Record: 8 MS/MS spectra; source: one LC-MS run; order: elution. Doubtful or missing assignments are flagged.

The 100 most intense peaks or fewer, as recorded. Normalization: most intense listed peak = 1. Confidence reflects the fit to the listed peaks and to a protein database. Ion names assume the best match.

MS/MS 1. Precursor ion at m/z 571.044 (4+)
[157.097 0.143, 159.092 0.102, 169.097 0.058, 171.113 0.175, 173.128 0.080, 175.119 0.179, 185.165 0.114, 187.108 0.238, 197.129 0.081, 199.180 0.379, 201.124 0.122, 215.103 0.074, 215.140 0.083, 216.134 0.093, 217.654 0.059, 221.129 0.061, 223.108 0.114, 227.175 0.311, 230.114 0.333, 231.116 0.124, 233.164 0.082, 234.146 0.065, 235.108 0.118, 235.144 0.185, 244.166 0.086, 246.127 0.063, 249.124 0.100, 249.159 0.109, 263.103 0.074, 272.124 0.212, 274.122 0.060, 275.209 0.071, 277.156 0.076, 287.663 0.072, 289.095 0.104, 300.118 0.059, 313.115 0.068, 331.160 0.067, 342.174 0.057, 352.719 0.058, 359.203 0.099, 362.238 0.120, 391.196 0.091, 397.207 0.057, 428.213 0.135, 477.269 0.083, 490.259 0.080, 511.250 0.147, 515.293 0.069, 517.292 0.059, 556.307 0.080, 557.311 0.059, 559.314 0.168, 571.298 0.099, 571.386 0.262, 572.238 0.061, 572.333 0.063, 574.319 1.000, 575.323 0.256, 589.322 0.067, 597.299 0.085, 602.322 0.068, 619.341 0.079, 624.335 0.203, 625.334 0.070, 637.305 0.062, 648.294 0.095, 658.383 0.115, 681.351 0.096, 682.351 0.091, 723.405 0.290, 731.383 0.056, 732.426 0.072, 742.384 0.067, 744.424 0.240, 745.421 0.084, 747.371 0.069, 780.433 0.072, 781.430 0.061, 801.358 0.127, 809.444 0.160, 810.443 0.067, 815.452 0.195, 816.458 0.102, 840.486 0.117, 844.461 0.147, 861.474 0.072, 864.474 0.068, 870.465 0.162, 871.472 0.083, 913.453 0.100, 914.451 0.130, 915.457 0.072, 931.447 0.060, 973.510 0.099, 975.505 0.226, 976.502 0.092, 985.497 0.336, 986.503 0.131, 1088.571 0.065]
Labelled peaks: 275.21 = y2 +KK; 362.24 = y3 +S; 477.27 = y4 +D; 574.32 = y5 +P; 287.66 = y5 2+; 744.42 = y7 +GI; 815.45 = y8 +A; 1088.57 = y10 +LC[Carbamidomethyl]; 619.34 = b5; 732.43 = b6 +L; 861.47 = b7 +E; 975.51 = b8 +N; 597.30 = b10 2+ +SM; 556.31 = y5-H2O; 602.32 = b5-NH3; 235.14 = a2; 289.10 = internal C[Carbamidomethyl]AG; 300.12 = internal PDS; 331.16 = internal DSK; 428.21 = internal PDSK; 557.31 = y5-H2O M+1; 575.32 = y5 M+1; 745.42 = y7 M+1; 816.46 = y8 M+1; 976.50 = b8 M+1
Sequences that fit:
#1 VYKDLLENSMLC[Carbamidomethyl]AGIPDSKK, 99%
Molecular formula: C99H165N25O32S2
Bond coverage: 11 of 19
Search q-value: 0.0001
Protein: Kallikrein-7 (KLK7, P49862)
Taxon: Homo sapiens

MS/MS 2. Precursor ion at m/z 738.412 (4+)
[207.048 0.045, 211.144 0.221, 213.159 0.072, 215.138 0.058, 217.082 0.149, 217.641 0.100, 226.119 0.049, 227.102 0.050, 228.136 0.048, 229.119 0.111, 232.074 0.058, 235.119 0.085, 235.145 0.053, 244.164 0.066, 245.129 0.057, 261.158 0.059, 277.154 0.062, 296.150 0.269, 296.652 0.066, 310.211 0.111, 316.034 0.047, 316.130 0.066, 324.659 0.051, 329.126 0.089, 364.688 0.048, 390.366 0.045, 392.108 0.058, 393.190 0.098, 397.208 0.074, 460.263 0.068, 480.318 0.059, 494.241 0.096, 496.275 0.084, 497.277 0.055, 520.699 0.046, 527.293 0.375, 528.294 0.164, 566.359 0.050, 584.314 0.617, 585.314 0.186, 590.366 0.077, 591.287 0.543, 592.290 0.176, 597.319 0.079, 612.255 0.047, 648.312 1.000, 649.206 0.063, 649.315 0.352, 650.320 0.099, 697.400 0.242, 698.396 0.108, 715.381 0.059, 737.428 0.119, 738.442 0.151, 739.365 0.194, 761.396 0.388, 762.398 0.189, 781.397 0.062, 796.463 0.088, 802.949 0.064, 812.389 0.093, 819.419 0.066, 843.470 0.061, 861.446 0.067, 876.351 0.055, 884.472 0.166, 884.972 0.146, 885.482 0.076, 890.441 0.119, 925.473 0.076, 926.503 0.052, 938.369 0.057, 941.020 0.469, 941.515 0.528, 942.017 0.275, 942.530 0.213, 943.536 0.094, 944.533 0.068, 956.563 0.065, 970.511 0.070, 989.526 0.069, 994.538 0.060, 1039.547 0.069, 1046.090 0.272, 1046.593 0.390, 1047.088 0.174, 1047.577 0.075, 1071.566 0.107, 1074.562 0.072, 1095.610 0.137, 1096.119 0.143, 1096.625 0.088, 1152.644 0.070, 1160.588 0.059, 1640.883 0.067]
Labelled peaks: 393.19 = y3 +AM[Oxidation]R; 494.24 = y4 +T; 591.29 = y5 +P; 296.15 = y5 2+; 648.31 = y6 +G; 324.66 = y6 2+; 761.40 = y7 +L; 843.47 = b8; 956.56 = b9 +I; 802.95 = b14 2+; 884.47 = b15 2+ +Y; 941.02 = b16 2+ +L; 989.53 = b17 2+ +P; 1046.09 = b18 2+ +L; 1095.61 = b19 2+ +V; 584.31 = y6-CH4SO; 796.46 = y8-CH4SO; 527.29 = y10-NH3 2+; 697.40 = b7-H2O; 211.14 = internal LP; 213.16 = internal IV; 215.14 = internal IT; 228.14 = internal VQ; 277.15 = internal YL; 310.21 = internal PLV; 480.32 = internal PLVLG; 296.65 = y5 2+ M+1; 585.31 = y6-CH4SO M+1; 592.29 = y5 M+1; 649.32 = y6 M+1; 650.32 = y6 M+2; 762.40 = y7 M+1; 884.97 = b15 2+ M+1; 885.48 = b15 2+ M+2; 941.52 = b16 2+ M+1; 942.02 = b16 2+ M+2; 1046.59 = b18 2+ M+1; 1047.09 = b18 2+ M+2; 1096.12 = b19 2+ M+1; 1096.63 = b19 2+ M+2
Sequences that fit:
#1 KIVGAM[Oxidation]VQIITYRDYLPLVLGPTAM[Oxidation]R, 90%
Molecular formula: C134H224N34O36S2
Bond coverage: 12 of 25
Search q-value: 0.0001
Protein: Myeloperoxidase (MPO, P05164)
Taxon: Homo sapiens

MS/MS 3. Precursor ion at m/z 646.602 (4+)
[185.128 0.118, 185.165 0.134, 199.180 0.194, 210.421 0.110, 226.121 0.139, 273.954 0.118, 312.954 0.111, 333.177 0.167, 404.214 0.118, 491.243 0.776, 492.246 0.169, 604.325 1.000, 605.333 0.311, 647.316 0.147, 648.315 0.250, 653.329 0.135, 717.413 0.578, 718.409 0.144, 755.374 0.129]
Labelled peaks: 333.18 = y3 +GEK; 404.21 = y4 +A; 491.24 = y5 +S; 604.33 = y6 +L; 717.41 = y7 +L; 653.33 = b5; 226.12 = b2-H2O; 492.25 = y5 M+1; 605.33 = y6 M+1
Sequences that fit:
#1 DKVFYSFLKPWLGDGLLLSAGEK, 90%
Molecular formula: C124H187N27O33
Bond coverage: 6 of 22
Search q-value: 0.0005
Protein: Cytochrome P450 4F3 (CYP4F3, Q08477)
Taxon: Homo sapiens

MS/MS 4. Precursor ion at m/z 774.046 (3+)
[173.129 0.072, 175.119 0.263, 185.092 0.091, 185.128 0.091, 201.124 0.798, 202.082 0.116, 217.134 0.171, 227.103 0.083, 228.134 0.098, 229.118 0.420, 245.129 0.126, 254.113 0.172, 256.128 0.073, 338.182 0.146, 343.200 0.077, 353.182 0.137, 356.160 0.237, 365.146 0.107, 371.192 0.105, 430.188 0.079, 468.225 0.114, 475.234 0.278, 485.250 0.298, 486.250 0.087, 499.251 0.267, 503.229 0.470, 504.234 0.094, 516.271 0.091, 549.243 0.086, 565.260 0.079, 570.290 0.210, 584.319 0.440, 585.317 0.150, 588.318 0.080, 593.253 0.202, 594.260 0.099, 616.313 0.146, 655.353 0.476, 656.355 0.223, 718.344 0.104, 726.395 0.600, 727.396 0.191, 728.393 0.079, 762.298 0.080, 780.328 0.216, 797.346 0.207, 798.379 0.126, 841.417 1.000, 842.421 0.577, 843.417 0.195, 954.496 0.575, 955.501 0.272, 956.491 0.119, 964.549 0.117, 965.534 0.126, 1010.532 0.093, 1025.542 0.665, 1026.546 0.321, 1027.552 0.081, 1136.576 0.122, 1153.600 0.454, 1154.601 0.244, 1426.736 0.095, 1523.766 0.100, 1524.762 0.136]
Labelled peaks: 175.12 = y1 +R; 338.18 = y2 +Y; 485.25 = y3 +F; 584.32 = y4 +V; 655.35 = y5 +A; 726.40 = y6 +A; 841.42 = y7 +D; 954.50 = y8 +I; 1025.54 = y9 +A; 1153.60 = y10 +Q; 1426.74 = y13 +SSV; 1523.77 = y14 +P; 229.12 = b2 +DI; 430.19 = b4 +SN; 593.25 = b5 +Y; 797.35 = b7 +GF; 468.23 = y3-NH3; 1136.58 = y10-NH3; 780.33 = b7-NH3; 201.12 = a2; 565.26 = a5; 185.09 = internal PS; 185.13 = internal AI; 202.08 = internal SN; 217.13 = internal FP-CO; 228.13 = internal VQ; 245.13 = internal FP; 365.15 = internal SNY; 371.19 = internal PSSV; 499.25 = internal PSSVQ; 570.29 = internal PSSVQA; 486.25 = y3 M+1; 585.32 = y4 M+1; 594.26 = b5 M+1; 656.36 = y5 M+1; 727.40 = y6 M+1; 728.39 = y6 M+2; 842.42 = y7 M+1; 843.42 = y7 M+2; 955.50 = y8 M+1; 1026.55 = y9 M+1; 1027.55 = y9 M+2; 1154.60 = y10 M+1; 1524.76 = y14 M+1
Sequences that fit:
#1 DISNYGFPSSVQAIDAAVFYR, 99%
Molecular formula: C106H154N26O33
Bond coverage: 15 of 20
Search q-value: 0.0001
Protein: Neutrophil collagenase (MMP8, P22894)
Taxon: Homo sapiens

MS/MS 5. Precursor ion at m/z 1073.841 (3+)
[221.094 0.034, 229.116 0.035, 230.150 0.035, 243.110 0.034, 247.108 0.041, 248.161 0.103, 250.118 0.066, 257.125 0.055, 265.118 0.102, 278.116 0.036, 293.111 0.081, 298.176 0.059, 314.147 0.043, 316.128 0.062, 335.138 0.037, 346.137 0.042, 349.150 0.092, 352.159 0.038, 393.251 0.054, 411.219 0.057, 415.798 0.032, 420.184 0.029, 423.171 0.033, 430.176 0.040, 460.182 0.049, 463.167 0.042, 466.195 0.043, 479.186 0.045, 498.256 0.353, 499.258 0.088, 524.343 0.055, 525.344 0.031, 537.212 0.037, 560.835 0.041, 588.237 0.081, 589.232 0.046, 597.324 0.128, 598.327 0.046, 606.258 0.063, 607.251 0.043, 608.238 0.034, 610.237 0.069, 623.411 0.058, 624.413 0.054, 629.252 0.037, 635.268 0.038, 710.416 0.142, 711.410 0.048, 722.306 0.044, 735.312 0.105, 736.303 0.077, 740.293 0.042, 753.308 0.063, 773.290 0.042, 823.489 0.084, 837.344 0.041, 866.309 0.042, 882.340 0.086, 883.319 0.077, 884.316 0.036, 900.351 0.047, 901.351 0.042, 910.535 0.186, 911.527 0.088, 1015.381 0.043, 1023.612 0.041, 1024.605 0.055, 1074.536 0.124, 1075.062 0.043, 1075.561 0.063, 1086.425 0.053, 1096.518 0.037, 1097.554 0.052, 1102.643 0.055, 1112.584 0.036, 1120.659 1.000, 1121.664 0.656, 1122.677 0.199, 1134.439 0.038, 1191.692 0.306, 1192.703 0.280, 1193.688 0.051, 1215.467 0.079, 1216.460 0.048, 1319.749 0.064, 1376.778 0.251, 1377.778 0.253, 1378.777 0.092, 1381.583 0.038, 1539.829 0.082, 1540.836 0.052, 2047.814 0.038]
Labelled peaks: 248.16 = y2 +TK; 411.22 = y3 +Y; 498.26 = y4 +S; 597.32 = y5 +V; 710.42 = y6 +L; 823.49 = y7 +L; 910.54 = y8 +S; 1023.61 = y9 +L; 1120.66 = y10 +P; 560.84 = y10 2+; 1191.69 = y11 +A; 1319.75 = y12 +Q; 1376.78 = y13 +G; 1539.83 = y14 +Y; 293.11 = b2 +EY; 606.26 = b5 +ANQ; 753.31 = b6 +F; 900.35 = b7 +M[Oxidation]; 1086.43 = b8 +W; 1215.47 = b9 +E; 230.15 = y2-H2O; 1102.64 = y10-H2O; 346.14 = b3-H2O; 460.18 = b4-H2O; 588.24 = b5-H2O; 589.23 = b5-NH3; 735.31 = b6-H2O; 736.30 = b6-NH3; 882.34 = b7-H2O; 883.32 = b7-NH3; 265.12 = a2; 243.11 = internal NQ; 257.13 = internal GQA; 298.18 = internal PLS; 314.15 = internal ANQ; 316.13 = internal WE; 349.15 = internal YAN; 420.18 = internal YGQA; 423.17 = internal QFM[Oxidation]; 463.17 = internal M[Oxidation]WE; 466.20 = internal YSTN; 524.34 = internal PLSLL; 537.21 = internal NQFM[Oxidation]; 623.41 = internal PLSLLV; 499.26 = y4 M+1; 525.34 = internal PLSLL M+1; 598.33 = y5 M+1; 884.32 = b7-NH3 M+1; 901.35 = b7 M+1; 1121.66 = y10 M+1; 1122.68 = y10 M+2; 1192.70 = y11 M+1; 1216.46 = b9 M+1; 1377.78 = y13 M+1; 1378.78 = y13 M+2; 1540.84 = y14 M+1
Sequences that fit:
#1 EYANQFM[Oxidation]WEYSTNYGQAPLSLLVSYTK, 99%
Molecular formula: C148H211N33O46S
Bond coverage: 19 of 26
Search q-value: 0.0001
Protein: Vitamin D-binding protein (GC, P02774)
Taxon: Homo sapiens

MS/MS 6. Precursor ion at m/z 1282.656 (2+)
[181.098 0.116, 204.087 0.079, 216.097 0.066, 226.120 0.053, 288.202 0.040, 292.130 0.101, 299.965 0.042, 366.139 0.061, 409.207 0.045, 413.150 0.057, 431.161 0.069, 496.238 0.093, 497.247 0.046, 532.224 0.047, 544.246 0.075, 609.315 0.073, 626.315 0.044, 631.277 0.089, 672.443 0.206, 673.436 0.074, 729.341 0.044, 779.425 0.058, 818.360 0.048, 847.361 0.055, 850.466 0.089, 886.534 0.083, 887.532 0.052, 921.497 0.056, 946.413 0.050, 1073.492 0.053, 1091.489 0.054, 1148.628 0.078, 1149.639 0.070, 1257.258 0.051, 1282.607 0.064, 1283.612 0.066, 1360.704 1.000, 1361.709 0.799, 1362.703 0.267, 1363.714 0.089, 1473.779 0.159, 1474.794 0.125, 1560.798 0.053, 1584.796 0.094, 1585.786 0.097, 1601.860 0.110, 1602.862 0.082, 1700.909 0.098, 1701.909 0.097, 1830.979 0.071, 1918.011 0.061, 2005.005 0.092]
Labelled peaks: 288.20 = y2 +LR; 672.44 = y6; 886.53 = y8 +VD; 1148.63 = y10 +FD; 1360.70 = y12 +PD; 1473.78 = y13 +I; 1601.86 = y14 +Q; 1700.91 = y15 +V; 216.10 = b2 +QS; 1091.49 = b10; 1584.80 = y14-NH3; 431.16 = b4-NH3; 544.25 = b5-NH3; 631.28 = b6-NH3; 847.36 = b8-NH3; 946.41 = b9-NH3; 1073.49 = b10-H2O; 887.53 = y8 M+1; 1149.64 = y10 M+1; 1361.71 = y12 M+1; 1362.70 = y12 M+2; 1363.71 = y12 M+3; 1474.79 = y13 M+1; 1602.86 = y14 M+1; 1701.91 = y15 M+1
Sequences that fit:
#1 QSMTLSSEVQIPDFDVDLGTILR, 90%
Molecular formula: C111H182N28O39S
Bond coverage: 9 of 22
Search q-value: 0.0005
Protein: Apolipoprotein B-100 (APOB, P04114)
Taxon: Homo sapiens

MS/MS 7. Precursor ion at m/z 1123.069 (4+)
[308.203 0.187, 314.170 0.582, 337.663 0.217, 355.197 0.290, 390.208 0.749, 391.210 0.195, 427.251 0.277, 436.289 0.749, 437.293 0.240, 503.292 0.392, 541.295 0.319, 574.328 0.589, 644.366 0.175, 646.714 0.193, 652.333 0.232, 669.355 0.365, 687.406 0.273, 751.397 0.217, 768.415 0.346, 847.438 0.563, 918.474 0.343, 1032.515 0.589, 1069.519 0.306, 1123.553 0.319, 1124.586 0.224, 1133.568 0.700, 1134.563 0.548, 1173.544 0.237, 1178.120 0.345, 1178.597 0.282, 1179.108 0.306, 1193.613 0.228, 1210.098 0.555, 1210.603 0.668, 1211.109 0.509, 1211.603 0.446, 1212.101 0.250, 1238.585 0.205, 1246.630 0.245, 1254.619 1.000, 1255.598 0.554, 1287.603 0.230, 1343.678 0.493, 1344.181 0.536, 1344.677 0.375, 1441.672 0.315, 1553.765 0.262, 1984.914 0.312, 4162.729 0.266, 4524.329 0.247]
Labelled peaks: 390.21 = y3 +SQR; 503.29 = y4 +L; 574.33 = y5 +A; 687.41 = y6 +I; 847.44 = y7 +C[Carbamidomethyl]; 918.47 = y8 +A; 1032.52 = y9 +N; 1133.57 = y10 +T; 1246.63 = y11 +L; 1210.10 = y21 2+; 1343.68 = y24 2+ +PGL; 314.17 = b3 +VDV; 427.25 = b4 +L; 541.30 = b5 +N; 669.36 = b6 +Q; 768.42 = b7 +V; 1069.52 = b9 +DW; 1254.62 = b11 +NA; 1553.77 = b13 +WL; 652.33 = b6-NH3; 751.40 = b7-NH3; 355.20 = internal SPGL; 436.29 = internal PPIK; 391.21 = y3 M+1; 437.29 = internal PPIK M+1; 1134.56 = y10 M+1; 1210.60 = y21 2+ M+1; 1211.11 = y21 2+ M+2; 1211.60 = y21 2+ M+3; 1344.18 = y24 2+ M+1; 1344.68 = y24 2+ M+2
Sequences that fit:
#1 VDVLNQVDWNAWLYSPGLPPIKPNYDM[Oxidation]TLTNAC[Carbamidomethyl]IALSQR, 90%
Molecular formula: C202H310N52O60S2
Bond coverage: 19 of 38
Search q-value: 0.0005
Protein: Leukotriene A-4 hydrolase (LTA4H, P09960)
Taxon: Homo sapiens

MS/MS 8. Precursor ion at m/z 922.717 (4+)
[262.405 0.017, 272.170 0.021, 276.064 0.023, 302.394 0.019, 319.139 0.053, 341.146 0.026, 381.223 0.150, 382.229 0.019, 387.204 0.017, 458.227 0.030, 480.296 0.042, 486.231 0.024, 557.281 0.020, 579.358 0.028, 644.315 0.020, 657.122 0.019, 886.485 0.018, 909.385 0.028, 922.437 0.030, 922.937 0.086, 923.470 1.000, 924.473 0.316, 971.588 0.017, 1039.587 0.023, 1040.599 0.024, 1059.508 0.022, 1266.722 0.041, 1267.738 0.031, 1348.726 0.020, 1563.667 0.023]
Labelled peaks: 381.22 = y3 +PHK; 480.30 = y4 +V; 579.36 = y5 +V; 1039.59 = y9; 1266.72 = y12 +GGI; 319.14 = b3 +GNF; 486.23 = b5-NH3; 276.06 = internal DC[Carbamidomethyl]; 382.23 = y3 M+1; 1040.60 = y9 M+1
Sequences that fit:
#1 GNFLAANDQELDC[Carbamidomethyl]DILQLEYVGGISM[Oxidation]LIVVPHK, 60%

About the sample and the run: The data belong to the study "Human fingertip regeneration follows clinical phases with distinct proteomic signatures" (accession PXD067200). Sample from Homo sapiens. Conditions of this sample: material: wound fluid; clinical group: fingertip amputation wound; treatment: silicone finger cap. Protein digestion was performed with trypsin. Acquisition instrument: Q Exactive HF.